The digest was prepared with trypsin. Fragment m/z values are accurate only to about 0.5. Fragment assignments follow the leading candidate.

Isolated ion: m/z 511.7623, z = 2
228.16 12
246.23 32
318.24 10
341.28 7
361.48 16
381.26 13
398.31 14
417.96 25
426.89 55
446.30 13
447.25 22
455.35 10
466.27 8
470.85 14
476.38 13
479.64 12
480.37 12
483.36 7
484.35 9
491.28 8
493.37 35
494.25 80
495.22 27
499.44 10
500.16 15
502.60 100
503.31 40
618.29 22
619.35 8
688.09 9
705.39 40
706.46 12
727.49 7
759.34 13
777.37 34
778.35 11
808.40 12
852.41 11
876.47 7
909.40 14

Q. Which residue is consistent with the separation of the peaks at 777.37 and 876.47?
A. Subtraction gives 99.10, which matches the residue mass of valine (V) (99.07).

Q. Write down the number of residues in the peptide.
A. Residue count: 10.

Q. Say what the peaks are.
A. 246.23 = y2 +VK; 618.29 = y6; 705.39 = y7 +S; 852.41 = y8 +M[Oxidation]; 426.89 = y8^2+; 909.40 = y9 +G; 455.35 = y9^2+; 318.24 = b3 +LGM[Oxidation]; 777.37 = b8; 876.47 = b9 +V; 228.16 = y2-H2O; 759.34 = b8-H2O; 502.60 = prec-H2O^2+; 619.35 = y6 isotope; 706.46 = y7 isotope; 778.35 = b8 isotope

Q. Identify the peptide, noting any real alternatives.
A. LGM[Oxidation]SGTVDVK
Estimated confidence: 0.99